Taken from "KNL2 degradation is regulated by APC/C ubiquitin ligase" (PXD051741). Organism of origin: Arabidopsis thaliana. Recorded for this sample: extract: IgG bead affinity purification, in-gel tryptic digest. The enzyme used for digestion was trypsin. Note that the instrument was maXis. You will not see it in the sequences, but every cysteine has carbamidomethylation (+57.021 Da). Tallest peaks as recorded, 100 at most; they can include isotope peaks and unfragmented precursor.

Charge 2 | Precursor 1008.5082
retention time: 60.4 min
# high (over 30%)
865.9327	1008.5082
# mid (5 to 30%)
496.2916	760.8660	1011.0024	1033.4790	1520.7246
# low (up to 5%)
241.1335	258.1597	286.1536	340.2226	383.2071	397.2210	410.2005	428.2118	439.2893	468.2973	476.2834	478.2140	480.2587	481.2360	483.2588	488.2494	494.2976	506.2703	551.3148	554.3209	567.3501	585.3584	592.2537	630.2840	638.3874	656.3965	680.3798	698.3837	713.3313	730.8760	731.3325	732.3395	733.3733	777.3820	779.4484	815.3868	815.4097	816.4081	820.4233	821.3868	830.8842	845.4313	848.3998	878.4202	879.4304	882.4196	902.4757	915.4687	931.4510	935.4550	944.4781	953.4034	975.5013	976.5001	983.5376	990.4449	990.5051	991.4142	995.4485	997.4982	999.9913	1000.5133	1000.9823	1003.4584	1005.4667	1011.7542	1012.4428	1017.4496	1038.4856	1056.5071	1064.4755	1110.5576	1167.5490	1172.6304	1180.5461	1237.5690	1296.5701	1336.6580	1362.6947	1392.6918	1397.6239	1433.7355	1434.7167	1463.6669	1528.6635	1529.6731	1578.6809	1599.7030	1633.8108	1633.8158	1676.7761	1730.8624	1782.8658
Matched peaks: 478.2140 y4, 592.2537 y5, 1033.4790 y10, 1180.5461 y11, 1237.5690 y12, 1520.7246 y15, 760.8660 y15++, 1633.8108 y16, 1730.8624 y17, 865.9327 y17++, 915.4687 y18++, 286.1536 b2, 383.2071 b3, 496.2916 b4, 680.3798 b6, 779.4484 b7, 983.5376 b9, 1782.8658 b17, 258.1597 a2, 468.2973 a4, 999.9913 p-NH3++, 1008.5082 p++, 488.2494 PSVGF internal, 494.2976 PLPSV internal, 551.3148 PLPSVG internal
Interpretation: WVPLPSVGFPSSGINEDSK [99%]
PTMs: none | Theoretical neutral mass: 2015.0000 Da | Cleavages seen: 11 of 18 | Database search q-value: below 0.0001 | Order taken from the database: P5-S6, P10-I14, E16-D17, S18-K19